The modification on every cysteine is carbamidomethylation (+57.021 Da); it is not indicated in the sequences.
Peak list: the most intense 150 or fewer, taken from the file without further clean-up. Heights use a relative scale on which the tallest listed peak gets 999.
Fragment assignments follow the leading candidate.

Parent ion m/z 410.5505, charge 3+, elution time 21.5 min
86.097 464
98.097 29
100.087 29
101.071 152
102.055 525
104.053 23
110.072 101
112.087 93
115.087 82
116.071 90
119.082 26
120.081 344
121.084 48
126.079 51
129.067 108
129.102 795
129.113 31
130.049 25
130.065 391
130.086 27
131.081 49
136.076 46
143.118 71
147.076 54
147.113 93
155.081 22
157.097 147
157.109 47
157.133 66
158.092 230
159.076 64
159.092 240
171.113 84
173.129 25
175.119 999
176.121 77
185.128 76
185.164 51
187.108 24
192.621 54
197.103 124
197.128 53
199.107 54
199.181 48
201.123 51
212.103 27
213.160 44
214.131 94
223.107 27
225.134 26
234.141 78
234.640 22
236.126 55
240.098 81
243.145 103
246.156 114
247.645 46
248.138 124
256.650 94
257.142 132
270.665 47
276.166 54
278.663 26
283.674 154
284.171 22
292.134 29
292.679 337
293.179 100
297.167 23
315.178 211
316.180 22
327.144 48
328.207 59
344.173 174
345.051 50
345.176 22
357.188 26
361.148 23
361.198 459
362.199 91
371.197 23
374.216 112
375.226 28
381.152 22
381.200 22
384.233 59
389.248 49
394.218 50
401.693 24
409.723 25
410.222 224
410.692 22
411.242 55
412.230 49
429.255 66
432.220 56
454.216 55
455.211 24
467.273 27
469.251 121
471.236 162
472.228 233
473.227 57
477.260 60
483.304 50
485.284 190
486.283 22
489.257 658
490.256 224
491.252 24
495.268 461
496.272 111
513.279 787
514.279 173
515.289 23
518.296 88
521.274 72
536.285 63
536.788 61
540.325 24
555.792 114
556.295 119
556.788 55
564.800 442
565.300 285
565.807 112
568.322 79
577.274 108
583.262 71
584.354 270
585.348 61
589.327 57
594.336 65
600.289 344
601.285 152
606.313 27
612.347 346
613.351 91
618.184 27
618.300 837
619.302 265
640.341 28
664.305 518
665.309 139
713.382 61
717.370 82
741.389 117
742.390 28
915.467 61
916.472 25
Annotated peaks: 101.071 immonium Q, 102.055 immonium E, 112.087 immonium R-17, 129.113 immonium R, 131.081 a2, 157.109 y1-18, 158.092 b3^2+, 159.076 b2, 159.092 immonium W, 171.113 int PT-28, 173.129 int TV-28, 175.119 y1, 176.121 y1 13C, 199.107 int PT, 201.123 int TV, 214.131 int GR, 248.138 b5-18^2+, 257.142 b5^2+, 297.167 b3-18, 315.178 b3, 316.180 b3 13C, 344.173 y2-17, 345.176 y2-17 13C, 361.198 y2, 362.199 y2 13C, 371.197 b7^2+, 384.233 a4, 394.218 b4-18, 412.230 b4, 472.228 y3-17, 485.284 a5, 486.283 a5 13C, 489.257 y3, 490.256 y3 13C, 495.268 b5-18, 496.272 b5-18 13C, 513.279 b5, 514.279 b5 13C, 536.285 y8^2+, 536.788 y8^2+ 13C, 555.792 y9-18^2+, 556.295 y9-18^2+ 13C, 564.800 y9^2+, 565.300 y9^2+ 13C, 565.807 y9^2+ 13C2, 584.354 a6, 594.336 b6-18, 600.289 y4-18, 612.347 b6, 613.351 b6 13C, 618.300 y4, 619.302 y4 13C, 717.370 y5, 741.389 b7, 742.390 b7 13C, 915.467 y7, 916.472 y7 13C
Interpretation: TGRPTVEQWR [very strong]
Molecular formula: C53H84N18O16
Error: -1.3 ppm
Cleavages seen: 9 of 9
From protein: Luciferase-like domain-containing protein (FRAAL3709, Q0RJG0)
Location: 268-277
Order not fixed by the main ion series: none

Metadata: Sampled organism(s): Frankia alni ACN14a. Recorded for this sample: strain: ACN14a. Protease: trypsin. Instrument | Q Exactive.